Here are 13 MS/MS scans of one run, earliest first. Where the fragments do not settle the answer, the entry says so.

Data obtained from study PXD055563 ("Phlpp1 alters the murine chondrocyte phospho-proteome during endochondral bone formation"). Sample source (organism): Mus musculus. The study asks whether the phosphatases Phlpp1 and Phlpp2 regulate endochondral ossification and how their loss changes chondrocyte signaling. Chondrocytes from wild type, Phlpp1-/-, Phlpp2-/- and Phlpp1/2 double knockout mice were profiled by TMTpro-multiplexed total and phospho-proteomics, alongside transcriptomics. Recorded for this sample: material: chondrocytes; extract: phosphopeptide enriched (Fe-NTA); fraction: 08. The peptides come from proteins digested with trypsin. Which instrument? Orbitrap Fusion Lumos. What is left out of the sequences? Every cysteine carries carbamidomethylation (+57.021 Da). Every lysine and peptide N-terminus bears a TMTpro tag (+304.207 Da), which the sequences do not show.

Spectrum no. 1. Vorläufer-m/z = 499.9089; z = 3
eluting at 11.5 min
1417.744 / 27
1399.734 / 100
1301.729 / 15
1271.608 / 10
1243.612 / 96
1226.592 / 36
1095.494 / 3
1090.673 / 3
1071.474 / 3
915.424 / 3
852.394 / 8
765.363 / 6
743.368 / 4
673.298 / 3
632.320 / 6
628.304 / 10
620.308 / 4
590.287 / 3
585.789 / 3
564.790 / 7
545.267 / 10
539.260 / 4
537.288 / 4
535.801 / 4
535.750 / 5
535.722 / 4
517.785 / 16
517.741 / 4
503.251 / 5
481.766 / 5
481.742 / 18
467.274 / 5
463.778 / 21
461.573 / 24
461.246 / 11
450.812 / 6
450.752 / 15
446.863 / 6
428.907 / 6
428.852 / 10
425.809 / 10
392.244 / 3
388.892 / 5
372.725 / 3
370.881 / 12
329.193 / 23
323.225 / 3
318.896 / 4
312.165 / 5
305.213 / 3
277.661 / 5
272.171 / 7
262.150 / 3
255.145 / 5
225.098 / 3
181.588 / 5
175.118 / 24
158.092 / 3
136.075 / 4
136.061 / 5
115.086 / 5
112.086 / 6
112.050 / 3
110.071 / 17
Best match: SRSHT[+79.9663]SEGPR
Estimated confidence: 0.95
Fragment assignments:
110.071  imm(H)
112.086  imm(R-17)
158.092  y(1)-17
175.118  y(1)
255.145  y(2)-17
272.171  y(2)
305.213  intact tag
312.165  y(3)-17
329.193  y(3)
392.244  b(1)
545.267  y(5)
564.790  b(8)-98^2
628.304  y(6)-98
765.363  y(7)-98
852.394  y(8)-98

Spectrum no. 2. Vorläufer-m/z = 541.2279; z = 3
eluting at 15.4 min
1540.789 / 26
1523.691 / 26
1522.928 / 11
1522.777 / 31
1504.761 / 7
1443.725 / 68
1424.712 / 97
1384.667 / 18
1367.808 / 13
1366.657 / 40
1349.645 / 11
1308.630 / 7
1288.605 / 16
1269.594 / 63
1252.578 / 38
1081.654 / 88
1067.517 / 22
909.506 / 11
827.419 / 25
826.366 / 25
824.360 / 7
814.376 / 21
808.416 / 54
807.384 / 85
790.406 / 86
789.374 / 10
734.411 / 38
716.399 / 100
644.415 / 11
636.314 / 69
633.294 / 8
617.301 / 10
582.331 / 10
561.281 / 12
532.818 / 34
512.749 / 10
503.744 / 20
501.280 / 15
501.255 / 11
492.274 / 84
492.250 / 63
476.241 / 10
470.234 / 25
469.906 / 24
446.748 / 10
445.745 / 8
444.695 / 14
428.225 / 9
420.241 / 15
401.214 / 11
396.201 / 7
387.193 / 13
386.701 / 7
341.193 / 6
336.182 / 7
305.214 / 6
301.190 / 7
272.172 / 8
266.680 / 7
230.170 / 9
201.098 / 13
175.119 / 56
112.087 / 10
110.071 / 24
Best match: DTDHS[+79.9663]RSPS[+79.9663]R
Estimated confidence: 0.40
Not ruled out: DTDHS[+79.9663]RS[+79.9663]PSR (confidence 0.30); DTDHSRS[+79.9663]PS[+79.9663]R (confidence 0.15)
Fragment assignments for the leading candidate:
110.071  imm(H)
112.087  imm(R-17)
175.119  y(1)
305.214  intact tag
341.193  y(3)-98
387.193  b(4)^2
420.241  b(1)
428.225  y(4)-98
444.695  y(7)-98^2
636.314  b(3)

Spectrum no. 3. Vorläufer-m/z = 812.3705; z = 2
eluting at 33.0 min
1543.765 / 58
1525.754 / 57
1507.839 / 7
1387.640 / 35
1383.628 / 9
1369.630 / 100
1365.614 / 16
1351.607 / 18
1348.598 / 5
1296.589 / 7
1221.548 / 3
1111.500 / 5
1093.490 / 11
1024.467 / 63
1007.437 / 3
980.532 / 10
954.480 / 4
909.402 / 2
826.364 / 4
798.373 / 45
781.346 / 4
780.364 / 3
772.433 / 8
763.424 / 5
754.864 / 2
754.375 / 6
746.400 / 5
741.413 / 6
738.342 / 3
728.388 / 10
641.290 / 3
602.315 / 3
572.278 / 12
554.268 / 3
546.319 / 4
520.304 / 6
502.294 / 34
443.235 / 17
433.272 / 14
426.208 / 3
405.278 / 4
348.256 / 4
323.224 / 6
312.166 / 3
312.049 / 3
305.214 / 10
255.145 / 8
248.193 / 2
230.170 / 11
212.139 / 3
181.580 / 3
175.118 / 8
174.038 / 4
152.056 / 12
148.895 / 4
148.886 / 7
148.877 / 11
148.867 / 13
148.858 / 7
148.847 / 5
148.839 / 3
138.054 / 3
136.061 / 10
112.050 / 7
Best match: QS[+79.9663]PEPEEGGGPR
Estimated confidence: 0.99
Fragment assignments:
175.118  y(1)
255.145  y(2)-17
305.214  intact tag
312.166  y(3)-17
405.278  a(1)
426.208  y(5)-17
433.272  b(1)
443.235  y(5)
502.294  b(2)-98
554.268  y(6)-18
572.278  y(6)
728.388  b(4)-98
780.364  y(8)-18
781.346  y(8)-17
798.373  y(8)
826.364  b(4)
909.402  y(9)-18
954.480  b(6)-98
1007.437  y(10)-17
1024.467  y(10)
1093.490  y(11)-98

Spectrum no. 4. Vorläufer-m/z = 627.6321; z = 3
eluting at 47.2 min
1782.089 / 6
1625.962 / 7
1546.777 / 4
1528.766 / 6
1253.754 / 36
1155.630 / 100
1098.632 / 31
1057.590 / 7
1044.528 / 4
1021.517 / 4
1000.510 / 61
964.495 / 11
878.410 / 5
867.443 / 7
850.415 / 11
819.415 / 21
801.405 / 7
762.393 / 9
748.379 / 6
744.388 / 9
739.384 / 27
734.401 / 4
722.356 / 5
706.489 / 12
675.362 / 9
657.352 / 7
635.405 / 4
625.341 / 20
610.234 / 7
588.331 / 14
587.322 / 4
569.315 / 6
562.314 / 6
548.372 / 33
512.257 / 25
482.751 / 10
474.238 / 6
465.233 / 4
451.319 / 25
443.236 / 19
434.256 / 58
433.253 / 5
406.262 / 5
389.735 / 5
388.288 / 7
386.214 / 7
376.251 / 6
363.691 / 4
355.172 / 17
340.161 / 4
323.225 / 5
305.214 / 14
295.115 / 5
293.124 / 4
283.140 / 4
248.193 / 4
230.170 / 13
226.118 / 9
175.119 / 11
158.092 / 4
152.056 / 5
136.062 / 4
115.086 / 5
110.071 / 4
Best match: EPGSSGPQNLS[+79.9663]GPGGR
Estimated confidence: 0.99
Fragment assignments:
158.092  y(1)-17
175.119  y(1)
283.140  GPQ internal
305.214  intact tag
340.161  PQN internal
386.214  y(4)
406.262  a(1)
434.256  b(1)
443.236  y(5)
482.751  y(10)-98^2
512.257  y(6)-98
588.331  b(3)
610.234  y(6)
625.341  y(7)-98
657.352  b(4)-18
675.362  b(4)
734.401  a(5)
739.384  y(8)-98
744.388  b(5)-18
762.393  b(5)
801.405  b(6)-18
819.415  b(6)
867.443  y(9)-98
964.495  y(10)-98
1021.517  y(11)-98
1044.528  b(8)

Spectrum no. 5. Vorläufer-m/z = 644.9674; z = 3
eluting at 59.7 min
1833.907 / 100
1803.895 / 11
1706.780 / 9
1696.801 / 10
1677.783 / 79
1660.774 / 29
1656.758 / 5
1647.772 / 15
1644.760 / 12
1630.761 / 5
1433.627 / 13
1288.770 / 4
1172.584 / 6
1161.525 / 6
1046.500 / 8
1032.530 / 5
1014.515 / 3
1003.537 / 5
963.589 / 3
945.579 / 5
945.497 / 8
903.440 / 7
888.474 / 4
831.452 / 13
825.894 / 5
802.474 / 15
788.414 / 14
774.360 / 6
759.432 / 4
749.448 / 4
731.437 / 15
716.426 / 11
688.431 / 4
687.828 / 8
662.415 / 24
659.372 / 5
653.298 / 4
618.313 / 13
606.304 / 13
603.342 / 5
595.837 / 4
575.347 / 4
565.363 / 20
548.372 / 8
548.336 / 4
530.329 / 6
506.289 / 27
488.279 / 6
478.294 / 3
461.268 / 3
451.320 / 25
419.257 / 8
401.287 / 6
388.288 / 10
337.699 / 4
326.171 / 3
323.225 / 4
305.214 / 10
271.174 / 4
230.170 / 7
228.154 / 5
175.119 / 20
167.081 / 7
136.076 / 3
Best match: SS[+79.9663]GREEDEEELLR
Estimated confidence: 0.55
Not ruled out: S[+79.9663]SGREEDEEELLR (confidence 0.45)
Fragment assignments for the leading candidate:
175.119  y(1)
271.174  y(2)-17
305.214  intact tag
337.699  b(4)-98^2
401.287  y(3)
461.268  b(2)-98
530.329  y(4)
653.298  b(9)-98^2
659.372  y(5)
687.828  y(11)^2
774.360  b(11)-98^2
788.414  y(6)
903.440  y(7)
1161.525  y(9)

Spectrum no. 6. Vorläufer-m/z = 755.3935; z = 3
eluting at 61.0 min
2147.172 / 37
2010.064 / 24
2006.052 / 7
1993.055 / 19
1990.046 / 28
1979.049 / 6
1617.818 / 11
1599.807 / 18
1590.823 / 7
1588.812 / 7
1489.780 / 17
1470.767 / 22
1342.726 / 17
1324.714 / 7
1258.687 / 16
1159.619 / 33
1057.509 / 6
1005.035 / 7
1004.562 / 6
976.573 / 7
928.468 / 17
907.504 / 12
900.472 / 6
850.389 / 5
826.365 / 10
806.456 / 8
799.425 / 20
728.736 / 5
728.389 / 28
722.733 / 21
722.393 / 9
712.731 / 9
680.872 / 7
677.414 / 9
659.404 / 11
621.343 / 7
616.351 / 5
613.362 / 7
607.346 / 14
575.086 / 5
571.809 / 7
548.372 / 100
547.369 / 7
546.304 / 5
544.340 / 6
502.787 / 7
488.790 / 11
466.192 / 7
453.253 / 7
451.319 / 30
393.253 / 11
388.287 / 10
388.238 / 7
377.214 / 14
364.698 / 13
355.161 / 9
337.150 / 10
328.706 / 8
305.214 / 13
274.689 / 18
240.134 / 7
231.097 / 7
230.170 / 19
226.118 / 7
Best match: EREVSVSS[+79.9663]VTEEPK
Estimated confidence: 0.90
Not ruled out: EREVSVS[+79.9663]SVTEEPK (confidence 0.05)
Fragment assignments for the leading candidate:
274.689  y(2)^2
305.214  intact tag
451.319  y(1)
453.253  b(5)^2
502.787  b(6)^2
546.304  b(7)^2
548.372  y(2)
659.404  y(3)-18
677.414  y(3)
680.872  b(10)-98^2
722.733  precursor-98^3
806.456  y(4)
850.389  b(12)-17^2
907.504  y(5)
976.573  a(6)
1004.562  b(6)
1489.780  b(11)-98

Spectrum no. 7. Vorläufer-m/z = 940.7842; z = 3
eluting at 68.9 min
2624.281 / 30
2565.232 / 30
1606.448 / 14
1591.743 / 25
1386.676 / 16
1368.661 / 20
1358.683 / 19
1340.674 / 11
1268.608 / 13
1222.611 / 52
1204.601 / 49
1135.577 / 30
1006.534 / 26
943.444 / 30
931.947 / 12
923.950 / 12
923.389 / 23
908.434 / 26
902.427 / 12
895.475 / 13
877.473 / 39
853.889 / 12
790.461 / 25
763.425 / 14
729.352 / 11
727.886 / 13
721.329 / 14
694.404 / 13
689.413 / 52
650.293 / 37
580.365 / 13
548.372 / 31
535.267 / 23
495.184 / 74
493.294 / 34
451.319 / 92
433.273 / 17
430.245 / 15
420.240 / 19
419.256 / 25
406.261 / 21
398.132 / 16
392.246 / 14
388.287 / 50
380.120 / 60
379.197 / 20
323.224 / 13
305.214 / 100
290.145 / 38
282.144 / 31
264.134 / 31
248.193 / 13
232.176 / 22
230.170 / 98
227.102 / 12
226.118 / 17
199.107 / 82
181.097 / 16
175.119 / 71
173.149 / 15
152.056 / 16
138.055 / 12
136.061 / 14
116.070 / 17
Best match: DDDASDKVFEDNS[+79.9663]NEK
Estimated confidence: 0.99
Fragment assignments:
305.214  intact tag
392.246  a(1)
420.240  b(1)
451.319  y(1)
535.267  b(2)
580.365  y(2)
650.293  b(3)
694.404  y(3)
721.329  b(4)
727.886  b(8)^2
763.425  y(4)-98
877.473  y(5)-98
923.389  b(6)
1268.608  y(8)-98

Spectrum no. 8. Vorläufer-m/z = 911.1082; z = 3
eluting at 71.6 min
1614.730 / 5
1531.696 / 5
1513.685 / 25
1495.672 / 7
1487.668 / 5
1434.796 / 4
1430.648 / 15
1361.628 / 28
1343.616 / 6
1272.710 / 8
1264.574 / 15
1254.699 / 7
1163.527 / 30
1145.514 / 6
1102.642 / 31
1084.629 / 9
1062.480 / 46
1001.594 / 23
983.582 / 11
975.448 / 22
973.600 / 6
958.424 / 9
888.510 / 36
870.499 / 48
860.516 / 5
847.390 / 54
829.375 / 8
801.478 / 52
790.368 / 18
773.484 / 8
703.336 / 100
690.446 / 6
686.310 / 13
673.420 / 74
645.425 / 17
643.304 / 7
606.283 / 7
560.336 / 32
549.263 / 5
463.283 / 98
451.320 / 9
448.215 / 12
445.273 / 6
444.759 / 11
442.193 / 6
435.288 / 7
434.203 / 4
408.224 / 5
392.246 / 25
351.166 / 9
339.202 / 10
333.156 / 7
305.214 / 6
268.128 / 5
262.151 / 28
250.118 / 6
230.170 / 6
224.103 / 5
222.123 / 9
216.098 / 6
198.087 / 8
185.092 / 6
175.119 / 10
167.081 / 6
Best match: SAPLQSLTTS[+79.9663]PTTSQGSPGTGESR
Estimated confidence: 0.98
Fragment assignments:
167.081  SP-18 internal
175.119  y(1)
185.092  SP internal
216.098  y(4)-17^2
262.151  y(2)
305.214  intact tag
339.202  PLQ internal
392.246  b(1)
435.288  a(2)
442.193  PGTGE internal
445.273  b(2)-18
448.215  y(4)
463.283  b(2)
549.263  y(5)
560.336  b(3)
606.283  y(6)
645.425  a(4)
673.420  b(4)
686.310  y(7)-17
703.336  y(7)
773.484  a(5)
790.368  y(8)
801.478  b(5)
829.375  y(9)-18
847.390  y(9)
860.516  a(6)
870.499  b(6)-18
888.510  b(6)
958.424  y(10)-17
973.600  a(7)
975.448  y(10)
983.582  b(7)-18
1001.594  b(7)
1062.480  y(11)
1084.629  b(8)-18
1102.642  b(8)
1145.514  y(12)-18
1163.527  y(12)
1264.574  y(13)
1272.710  b(10)-98
1343.616  y(14)-18
1361.628  y(14)
1430.648  y(15)-98
1531.696  y(16)-98

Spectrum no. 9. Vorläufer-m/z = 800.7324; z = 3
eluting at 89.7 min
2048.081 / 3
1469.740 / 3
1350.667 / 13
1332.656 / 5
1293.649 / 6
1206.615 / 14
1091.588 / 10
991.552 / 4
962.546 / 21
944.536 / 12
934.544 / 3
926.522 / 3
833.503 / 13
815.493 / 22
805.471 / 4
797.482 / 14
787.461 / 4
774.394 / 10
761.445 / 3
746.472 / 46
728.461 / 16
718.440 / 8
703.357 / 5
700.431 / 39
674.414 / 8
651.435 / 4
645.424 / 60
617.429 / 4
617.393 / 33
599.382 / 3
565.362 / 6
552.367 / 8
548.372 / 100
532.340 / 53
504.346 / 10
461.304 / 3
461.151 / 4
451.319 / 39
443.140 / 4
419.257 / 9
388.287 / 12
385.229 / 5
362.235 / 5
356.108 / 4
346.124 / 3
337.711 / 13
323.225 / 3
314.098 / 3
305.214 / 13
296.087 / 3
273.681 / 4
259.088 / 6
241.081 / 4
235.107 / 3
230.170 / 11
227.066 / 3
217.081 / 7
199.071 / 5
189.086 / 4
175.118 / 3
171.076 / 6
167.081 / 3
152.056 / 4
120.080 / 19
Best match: GGLLTSEEDSGFSTS[+79.9663]PK
Estimated confidence: 0.95
Fragment assignments:
120.080  imm(F)
171.076  TS-18 internal
189.086  TS internal
199.071  SE-18 internal
217.081  SE internal
235.107  FS internal
305.214  intact tag
346.124  SEE internal
362.235  b(1)
419.257  b(2)
451.319  y(1)
461.151  SEED internal
504.346  a(3)
532.340  b(3)
548.372  y(2)
617.393  y(3)-98
617.429  a(4)
645.424  b(4)
718.440  y(4)-98
728.461  b(5)-18
746.472  b(5)
805.471  y(5)-98
815.493  b(6)-18
833.503  b(6)
944.536  b(7)-18
962.546  b(7)
1091.588  b(8)
1206.615  b(9)
1293.649  b(10)
1332.656  b(11)-18
1350.667  b(11)

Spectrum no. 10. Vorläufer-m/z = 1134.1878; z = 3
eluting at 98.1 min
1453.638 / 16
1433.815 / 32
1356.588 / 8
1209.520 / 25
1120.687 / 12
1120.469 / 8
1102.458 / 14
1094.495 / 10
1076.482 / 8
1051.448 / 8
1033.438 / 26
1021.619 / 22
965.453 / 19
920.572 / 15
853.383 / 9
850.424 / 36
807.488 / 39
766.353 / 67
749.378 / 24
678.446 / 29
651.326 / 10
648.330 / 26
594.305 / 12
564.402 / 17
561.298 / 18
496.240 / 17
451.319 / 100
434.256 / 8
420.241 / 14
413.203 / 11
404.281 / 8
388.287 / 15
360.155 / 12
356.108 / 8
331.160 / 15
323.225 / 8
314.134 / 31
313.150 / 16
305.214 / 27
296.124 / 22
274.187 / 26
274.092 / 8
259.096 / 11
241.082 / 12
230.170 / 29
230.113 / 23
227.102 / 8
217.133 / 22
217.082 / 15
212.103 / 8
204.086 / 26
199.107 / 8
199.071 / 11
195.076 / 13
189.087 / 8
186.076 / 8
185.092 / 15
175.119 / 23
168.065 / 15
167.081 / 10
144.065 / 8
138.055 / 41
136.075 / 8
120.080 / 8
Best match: DSSGDSS[+79.9663]ESEEDVCVPSEVTIENIK
Estimated confidence: 0.80
Not ruled out: DSSGDSSES[+79.9663]EEDVCVPSEVTIENIK (confidence 0.15)
Fragment assignments for the leading candidate:
296.124  PSE-18 internal
305.214  intact tag
314.134  PSE internal
413.203  VPSE internal
420.241  b(1)
451.319  y(1)
564.402  y(2)
594.305  b(3)
651.326  b(4)
678.446  y(3)
766.353  b(5)
807.488  y(4)
853.383  b(6)
920.572  y(5)
1021.619  y(6)
1051.448  b(8)-98
1120.687  y(7)
1433.815  y(10)

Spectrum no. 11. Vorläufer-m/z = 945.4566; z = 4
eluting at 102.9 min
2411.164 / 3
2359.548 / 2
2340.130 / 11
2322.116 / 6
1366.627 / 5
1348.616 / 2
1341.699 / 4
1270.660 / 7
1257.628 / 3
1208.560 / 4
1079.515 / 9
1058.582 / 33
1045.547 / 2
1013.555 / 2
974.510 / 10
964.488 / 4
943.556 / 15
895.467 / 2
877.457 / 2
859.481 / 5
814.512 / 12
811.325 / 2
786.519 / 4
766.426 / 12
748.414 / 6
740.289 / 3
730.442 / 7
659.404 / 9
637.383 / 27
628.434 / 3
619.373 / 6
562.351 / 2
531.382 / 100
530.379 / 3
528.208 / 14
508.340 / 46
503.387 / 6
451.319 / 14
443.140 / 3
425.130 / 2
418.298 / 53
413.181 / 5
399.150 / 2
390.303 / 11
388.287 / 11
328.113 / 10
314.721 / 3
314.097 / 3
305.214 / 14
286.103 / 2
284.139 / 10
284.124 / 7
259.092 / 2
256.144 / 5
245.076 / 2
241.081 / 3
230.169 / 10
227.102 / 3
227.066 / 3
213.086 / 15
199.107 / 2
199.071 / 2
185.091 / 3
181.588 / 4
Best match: LLPWEDPDAPEKAEDGTEDS[+79.9663]EEEGK
Estimated confidence: 0.98
Fragment assignments:
185.091  DP-28 internal
199.107  PE-28 internal
213.086  DP internal
227.066  ED-18 internal
227.102  PE internal
241.081  EE-18 internal
245.076  ED internal
256.144  PW-28 internal
259.092  EE internal
284.124  PDA internal
284.139  PW internal
305.214  intact tag
328.113  DPD internal
390.303  a(1)
399.150  DPDA internal
413.181  PWE internal
418.298  b(1)
451.319  y(1)
503.387  a(2)
508.340  y(2)
528.208  PWED internal
531.382  b(2)
562.351  EK internal
619.373  y(3)-18
628.434  b(3)
637.383  y(3)
659.404  PEK internal
730.442  APEK internal
740.289  PWEDPD internal
748.414  y(4)-18
766.426  y(4)
786.519  a(4)
814.512  b(4)
859.481  PEKAE internal
877.457  y(5)-18
895.467  y(5)
943.556  b(5)
964.488  y(6)-98
974.510  PEKAED internal
1058.582  b(6)
1079.515  y(7)-98
1208.560  y(8)-98
1270.660  b(8)
1341.699  b(9)
1366.627  y(10)-98
2340.130  y(16)-98
2411.164  y(17)-98

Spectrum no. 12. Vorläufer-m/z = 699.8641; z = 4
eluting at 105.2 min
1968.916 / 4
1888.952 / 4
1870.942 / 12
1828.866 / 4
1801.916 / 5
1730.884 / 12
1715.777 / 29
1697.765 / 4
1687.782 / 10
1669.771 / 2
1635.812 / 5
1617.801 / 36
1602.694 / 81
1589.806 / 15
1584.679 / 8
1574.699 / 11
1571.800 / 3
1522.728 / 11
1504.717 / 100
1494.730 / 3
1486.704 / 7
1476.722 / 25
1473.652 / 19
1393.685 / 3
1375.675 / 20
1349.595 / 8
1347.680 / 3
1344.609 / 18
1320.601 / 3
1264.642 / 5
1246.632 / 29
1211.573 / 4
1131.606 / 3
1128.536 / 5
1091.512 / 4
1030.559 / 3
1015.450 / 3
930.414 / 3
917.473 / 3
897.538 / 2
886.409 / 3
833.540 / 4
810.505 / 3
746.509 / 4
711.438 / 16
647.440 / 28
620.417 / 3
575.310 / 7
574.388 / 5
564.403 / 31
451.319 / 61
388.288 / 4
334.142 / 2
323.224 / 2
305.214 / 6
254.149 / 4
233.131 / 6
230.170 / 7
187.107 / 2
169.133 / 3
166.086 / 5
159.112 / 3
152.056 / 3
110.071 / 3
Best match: SNS[+79.9663]GRELTDEEILASVM[+15.9949]IK
Estimated confidence: 0.90
Not ruled out: S[+79.9663]NSGRELTDEEILASVM[+15.9949]IK (confidence 0.05)
Fragment assignments for the leading candidate:
159.112  SV-28 internal
187.107  SV internal
305.214  intact tag
334.142  SVM[+15.9949] internal
451.319  y(1)
564.403  y(2)
575.310  b(3)-98
647.440  y(3)-64
711.438  y(3)
746.509  y(4)-64
810.505  y(4)
833.540  y(5)-64
886.409  b(5)
897.538  y(5)
917.473  b(6)-98
1015.450  b(6)
1030.559  b(7)-98
1128.536  b(7)
1131.606  b(8)-98
1211.573  b(8)-18
1246.632  b(9)-98
1344.609  b(9)
1375.675  b(10)-98
1473.652  b(10)
1504.717  b(11)-98
1574.699  a(11)
1584.679  b(11)-18
1602.694  b(11)
1617.801  b(12)-98
1687.782  a(12)
1697.765  b(12)-18
1715.777  b(12)
1730.884  b(13)-98
1801.916  b(14)-98
1828.866  b(13)
1888.952  b(15)-98
1968.916  b(15)-18

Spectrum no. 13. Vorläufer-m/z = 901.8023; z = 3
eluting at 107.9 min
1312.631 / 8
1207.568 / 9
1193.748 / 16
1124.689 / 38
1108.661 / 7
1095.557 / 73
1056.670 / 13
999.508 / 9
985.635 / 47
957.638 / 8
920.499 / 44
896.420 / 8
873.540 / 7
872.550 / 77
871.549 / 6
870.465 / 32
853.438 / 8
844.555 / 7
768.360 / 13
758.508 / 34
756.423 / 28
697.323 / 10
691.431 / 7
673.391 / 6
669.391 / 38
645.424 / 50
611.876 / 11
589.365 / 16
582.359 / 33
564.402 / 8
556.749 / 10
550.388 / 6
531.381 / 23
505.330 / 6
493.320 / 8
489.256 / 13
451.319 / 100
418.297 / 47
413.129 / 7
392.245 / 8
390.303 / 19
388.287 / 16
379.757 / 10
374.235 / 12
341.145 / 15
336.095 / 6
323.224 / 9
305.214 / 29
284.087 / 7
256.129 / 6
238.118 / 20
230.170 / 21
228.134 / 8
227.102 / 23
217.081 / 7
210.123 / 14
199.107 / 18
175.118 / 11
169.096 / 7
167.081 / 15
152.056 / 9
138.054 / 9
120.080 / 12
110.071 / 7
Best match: IINLNLAS[+79.9663]PASEPENSSMK
Estimated confidence: 0.99
Fragment assignments:
169.096  PA internal
199.107  EP-28 internal
217.081  SE internal
227.102  EP internal
228.134  IN internal
238.118  PAS-18 internal
256.129  PAS internal
305.214  intact tag
336.095  AS[+79.9663]P internal
341.145  PEN internal
390.303  a(1)
418.297  b(1)
451.319  y(1)
531.381  b(2)
582.359  y(2)
645.424  b(3)
669.391  y(3)
756.423  y(4)
758.508  b(4)
844.555  a(5)
853.438  y(5)-17
870.465  y(5)
872.550  b(5)
957.638  a(6)
985.635  b(6)
999.508  y(6)
1056.670  b(7)
1312.631  y(9)